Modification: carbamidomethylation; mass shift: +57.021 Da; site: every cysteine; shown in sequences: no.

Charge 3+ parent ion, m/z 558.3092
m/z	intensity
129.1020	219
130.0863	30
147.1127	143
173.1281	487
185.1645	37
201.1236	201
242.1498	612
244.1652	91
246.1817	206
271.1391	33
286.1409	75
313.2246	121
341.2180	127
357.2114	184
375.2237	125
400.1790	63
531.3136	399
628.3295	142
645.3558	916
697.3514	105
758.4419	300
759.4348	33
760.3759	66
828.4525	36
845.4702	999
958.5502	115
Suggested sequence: AGLVADTSISLNGVEVK (prob. 99%)
Modified residues: none
Elemental formula: C72H125N19O26
Theoretical neutral mass: 1671.9043 Da
Precursor error: +0.9 ppm
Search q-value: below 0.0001
Protein match: Flagellin (fliC, Q88ES5)
Residues: 496-512
Taxon: Pseudomonas putida
Measured neutral mass: 1671.906 Da
Order not shown by the fragments: A1-L3, A5-T7, G13-V14
Labelled peaks: 129.1020 y1-H2O, 130.0863 y1-NH3, 147.1127 y1, 173.1281 internal SI-CO, 201.1236 internal SI, 242.1498 b3, 246.1817 y2, 271.1391 internal NGV, 286.1409 internal VAD, 313.2246 a4, 341.2180 b4, 357.2114 y3-H2O, 375.2237 y3, 531.3136 y5, 628.3295 b7, 645.3558 y6, 697.3514 b8-H2O, 758.4419 y7, 828.4525 b9, 845.4702 y8, 958.5502 y9

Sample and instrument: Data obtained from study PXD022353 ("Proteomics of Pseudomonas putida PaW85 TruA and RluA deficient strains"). The sample comes from Pseudomonas putida KT2440. Sample conditions: strain: PaW85 (KT2440 isogenic); material: whole cells; genotype: wild type; medium: M9 glucose + casamino acids; time: mid-log phase. The sample was digested using trypsin. Source instrument: LTQ Orbitrap XL.